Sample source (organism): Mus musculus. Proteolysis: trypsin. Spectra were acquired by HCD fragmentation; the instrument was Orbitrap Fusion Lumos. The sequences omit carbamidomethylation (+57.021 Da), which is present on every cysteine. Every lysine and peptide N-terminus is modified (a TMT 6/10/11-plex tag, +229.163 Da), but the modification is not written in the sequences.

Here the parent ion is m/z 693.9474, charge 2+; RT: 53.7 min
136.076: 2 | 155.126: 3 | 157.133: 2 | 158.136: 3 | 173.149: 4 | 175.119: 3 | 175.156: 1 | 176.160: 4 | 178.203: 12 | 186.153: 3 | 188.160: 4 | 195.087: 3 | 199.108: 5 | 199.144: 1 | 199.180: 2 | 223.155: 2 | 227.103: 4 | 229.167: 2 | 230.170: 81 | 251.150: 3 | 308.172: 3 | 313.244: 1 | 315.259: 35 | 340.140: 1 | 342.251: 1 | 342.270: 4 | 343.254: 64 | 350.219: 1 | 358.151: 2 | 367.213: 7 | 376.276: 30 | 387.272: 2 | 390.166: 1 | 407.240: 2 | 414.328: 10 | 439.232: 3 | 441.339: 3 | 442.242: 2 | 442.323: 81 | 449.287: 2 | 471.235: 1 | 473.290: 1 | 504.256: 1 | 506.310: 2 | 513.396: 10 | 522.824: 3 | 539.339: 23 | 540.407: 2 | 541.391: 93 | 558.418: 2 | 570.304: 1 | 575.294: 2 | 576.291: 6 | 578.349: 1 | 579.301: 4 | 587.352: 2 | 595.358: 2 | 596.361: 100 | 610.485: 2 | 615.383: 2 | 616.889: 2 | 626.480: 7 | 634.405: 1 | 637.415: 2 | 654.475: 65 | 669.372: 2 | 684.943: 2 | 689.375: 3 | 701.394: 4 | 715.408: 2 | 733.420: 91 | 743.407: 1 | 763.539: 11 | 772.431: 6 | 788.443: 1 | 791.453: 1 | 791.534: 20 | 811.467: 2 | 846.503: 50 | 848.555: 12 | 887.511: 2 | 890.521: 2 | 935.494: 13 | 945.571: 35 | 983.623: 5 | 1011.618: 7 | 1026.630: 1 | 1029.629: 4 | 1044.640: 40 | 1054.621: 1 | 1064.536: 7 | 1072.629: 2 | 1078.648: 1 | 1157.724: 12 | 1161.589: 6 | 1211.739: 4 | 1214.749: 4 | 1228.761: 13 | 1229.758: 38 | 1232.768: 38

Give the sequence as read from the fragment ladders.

The precursor ion at m/z 693.9474 carries charge 2+, so its neutral mass is 1385.880 Da.

Start at 19.018 (water plus a proton) and follow the y series from the C-terminus:
y1 376.276: +357.258 = K(+229.16)
y2 539.339: +163.063 = Y
y3 596.361: +57.022 = G
y4 733.420: +137.059 = H
y5 846.503: +113.083 = L/I
y6 945.571: +99.068 = V
y7 1044.640: +99.069 = V
Interval from the last y ion to the full peptide (MH+): 342.25 = L/I with the terminal +229.16

Reading the b ions from the N-terminus, with a proton (1.007) as the start:
b1 343.254: +342.247 = L/I with the terminal +229.16
b2 442.323: +99.069 = V
b3 541.391: +99.068 = V
b4 654.475: +113.084 = L/I
b5 791.534: +137.059 = H
b6 848.555: +57.021 = G
b7 1011.618: +163.063 = Y
Delta (MH+ - H2O - last b): 357.26 = K(+229.16)

Calculated mass 1385.880 Da; matched peptide IVVLHGYK. These steps cannot tell L from I.

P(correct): 99%
Ions assigned: y1 376.276 | y2 539.339 | y3 596.361 | y4 733.420 | y4²⁺ 367.213 | y5 846.503 | y6 945.571 | y6²⁺ 473.290 | y7 1044.640 | y7²⁺ 522.824 | b1 343.254 | b2 442.323 | b3 541.391 | b4 654.475 | b5 791.534 | b6 848.555 | b7 1011.618 | b7²⁺ 506.310 | y3-H2O 578.349 | y4-H2O 715.408 | a1 315.259 | a2 414.328 | a3 513.396 | a4 626.480 | a5 763.539 | a7 983.623 | parent-H2O²⁺ 684.943 | internal-HG 195.087 | internal-VV 199.144 | internal-LH-CO 223.155 | internal-LH 251.150 | internal-LHG 308.172 | internal-VLH 350.219 | internal-HGY 358.151 | internal-VLHG 407.240 | internal-VVLH 449.287 | internal-LHGY 471.235 | immonium Y 136.076 | cleaved tag 230.170